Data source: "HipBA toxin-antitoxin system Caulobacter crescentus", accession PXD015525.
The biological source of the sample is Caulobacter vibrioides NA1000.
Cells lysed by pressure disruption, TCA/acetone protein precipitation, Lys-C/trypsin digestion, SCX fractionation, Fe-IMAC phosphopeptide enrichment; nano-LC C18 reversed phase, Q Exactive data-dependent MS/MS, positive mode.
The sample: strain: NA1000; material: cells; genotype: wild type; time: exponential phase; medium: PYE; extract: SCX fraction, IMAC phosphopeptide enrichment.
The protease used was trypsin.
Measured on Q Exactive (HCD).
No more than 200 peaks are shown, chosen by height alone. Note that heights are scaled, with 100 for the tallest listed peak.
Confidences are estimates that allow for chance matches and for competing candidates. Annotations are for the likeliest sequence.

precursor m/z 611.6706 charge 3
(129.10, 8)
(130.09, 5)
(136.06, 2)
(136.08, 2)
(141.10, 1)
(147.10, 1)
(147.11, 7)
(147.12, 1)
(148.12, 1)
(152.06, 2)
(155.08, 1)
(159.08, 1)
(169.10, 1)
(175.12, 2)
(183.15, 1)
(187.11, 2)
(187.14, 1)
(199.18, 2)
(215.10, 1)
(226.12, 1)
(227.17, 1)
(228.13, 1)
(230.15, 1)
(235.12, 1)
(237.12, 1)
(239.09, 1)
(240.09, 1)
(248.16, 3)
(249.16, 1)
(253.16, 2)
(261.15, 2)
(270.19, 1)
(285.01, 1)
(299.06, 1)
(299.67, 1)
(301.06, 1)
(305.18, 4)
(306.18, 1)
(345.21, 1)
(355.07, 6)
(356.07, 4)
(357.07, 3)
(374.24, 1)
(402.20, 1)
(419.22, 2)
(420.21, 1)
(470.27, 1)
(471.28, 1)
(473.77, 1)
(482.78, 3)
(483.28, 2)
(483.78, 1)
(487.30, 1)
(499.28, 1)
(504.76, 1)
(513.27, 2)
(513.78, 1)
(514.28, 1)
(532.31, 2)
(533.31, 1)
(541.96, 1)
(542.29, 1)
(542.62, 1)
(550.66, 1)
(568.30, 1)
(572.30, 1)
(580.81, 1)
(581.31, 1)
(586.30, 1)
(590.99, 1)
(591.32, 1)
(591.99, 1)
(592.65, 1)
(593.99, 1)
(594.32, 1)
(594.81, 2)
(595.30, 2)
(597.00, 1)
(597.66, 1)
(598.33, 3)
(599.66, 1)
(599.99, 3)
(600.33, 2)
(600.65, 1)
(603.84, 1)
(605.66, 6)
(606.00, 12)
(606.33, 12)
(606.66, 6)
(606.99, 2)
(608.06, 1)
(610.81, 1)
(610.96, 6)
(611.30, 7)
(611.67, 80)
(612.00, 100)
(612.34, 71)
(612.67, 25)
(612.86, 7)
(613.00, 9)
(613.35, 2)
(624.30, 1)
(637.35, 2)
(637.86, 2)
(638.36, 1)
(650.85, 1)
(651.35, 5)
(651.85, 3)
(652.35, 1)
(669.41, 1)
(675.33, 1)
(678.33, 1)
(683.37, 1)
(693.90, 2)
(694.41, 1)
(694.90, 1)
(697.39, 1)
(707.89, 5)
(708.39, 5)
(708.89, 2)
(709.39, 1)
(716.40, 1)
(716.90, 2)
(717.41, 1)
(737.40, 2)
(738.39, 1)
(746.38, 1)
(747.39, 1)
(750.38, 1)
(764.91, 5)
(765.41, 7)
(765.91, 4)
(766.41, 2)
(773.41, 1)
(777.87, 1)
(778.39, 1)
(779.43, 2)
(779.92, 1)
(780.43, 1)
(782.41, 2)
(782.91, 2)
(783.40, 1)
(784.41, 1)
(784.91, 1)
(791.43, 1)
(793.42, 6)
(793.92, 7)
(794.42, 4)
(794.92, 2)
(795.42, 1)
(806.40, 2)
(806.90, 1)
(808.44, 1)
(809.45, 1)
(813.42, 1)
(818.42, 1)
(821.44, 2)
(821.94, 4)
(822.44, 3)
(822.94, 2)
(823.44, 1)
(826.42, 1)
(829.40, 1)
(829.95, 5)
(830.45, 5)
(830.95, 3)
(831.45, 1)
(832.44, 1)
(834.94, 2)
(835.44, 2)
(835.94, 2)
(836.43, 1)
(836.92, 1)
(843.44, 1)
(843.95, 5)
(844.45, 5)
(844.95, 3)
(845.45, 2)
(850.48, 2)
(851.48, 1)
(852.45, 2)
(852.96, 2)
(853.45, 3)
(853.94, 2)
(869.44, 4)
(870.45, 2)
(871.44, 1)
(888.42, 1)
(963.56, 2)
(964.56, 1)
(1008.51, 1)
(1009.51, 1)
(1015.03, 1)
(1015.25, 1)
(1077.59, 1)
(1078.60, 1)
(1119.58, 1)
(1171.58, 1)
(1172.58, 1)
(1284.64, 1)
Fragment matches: 129.10 is y1-H2O, 130.09 is y1-NH3, 136.08 is Imm-Y, 147.11 is y1, 148.12 is y1 isotope, 159.08 is internal GT, 199.18 is internal IL-CO, 227.17 is internal IL, 228.13 is internal QV, 230.15 is y2-H2O, 248.16 is y2, 253.16 is b2-NH3, 270.19 is b2, 299.67 is b5^2, 305.18 is y3, 306.18 is y3 isotope, 402.20 is y4-NH3, 419.22 is y4, 470.27 is b4, 471.28 is b4 isotope, 473.77 is y8-H2O^2, 482.78 is y8^2, 483.28 is y8^2 isotope, 504.76 is b9-NH3^2, 513.27 is b9^2, 513.78 is b9^2 isotope, 514.28 is b9^2 2nd isotope, 532.31 is y5, 533.31 is y5 isotope, 586.30 is b10-NH3^2, 594.81 is b10^2, 598.33 is b5, 605.66 is p-H2O^3, 606.00 is p-NH3^3, 606.33 is p-NH3^3 isotope, 606.66 is p-NH3^3 2nd isotope, 606.99 is p-NH3^3 3rd isotope, 611.67 is p^3, 612.00 is p^3 isotope, 612.34 is p^3 2nd isotope, 612.67 is p^3 3rd isotope, 651.35 is b11^2, 651.85 is b11^2 isotope, 652.35 is b11^2 2nd isotope, 697.39 is b6, 707.89 is b12^2, 708.39 is b12^2 isotope, 708.89 is b12^2 2nd isotope, 764.91 is b13^2, 765.41 is b13^2 isotope, 765.91 is b13^2 2nd isotope, 766.41 is b13^2 3rd isotope, 773.41 is y14-H2O^2, 782.41 is y14^2, 782.91 is y14^2 isotope, 783.40 is y14^2 2nd isotope, 784.91 is b14-NH3^2, 791.43 is y7-NH3, 793.42 is b14^2, 793.92 is b14^2 isotope, 794.42 is b14^2 2nd isotope, 794.92 is b14^2 3rd isotope, 834.94 is b15-H2O^2, 835.44 is b15-NH3^2, 835.94 is b15-NH3^2 isotope, 843.95 is b15^2, 844.45 is b15^2 isotope, 844.95 is b15^2 2nd isotope, 845.45 is b15^2 3rd isotope, 869.44 is b8, 870.45 is b8 isotope, 1008.51 is b9-NH3, 1009.51 is b9-NH3 isotope, 1119.58 is y10-NH3, 1171.58 is b10-NH3, 1172.58 is b10-NH3 isotope
Putative peptide: LRAEQVGDRYILNGTK
Confidence: firm
Competing matches: none in contention
Mass error: -0.3 ppm | Matched intensity: 74% | Cleavages seen: 12 of 15 | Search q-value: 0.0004 | Protein match: Isovaleryl-CoA dehydrogenase, mitochondrial (CCNA_02254, A0A0H3C9D3) | Position in protein: 147-162 | Protein's organism: Caulobacter vibrioides | Stretches of unproven order: L1-R2, A3-E4, G7-D8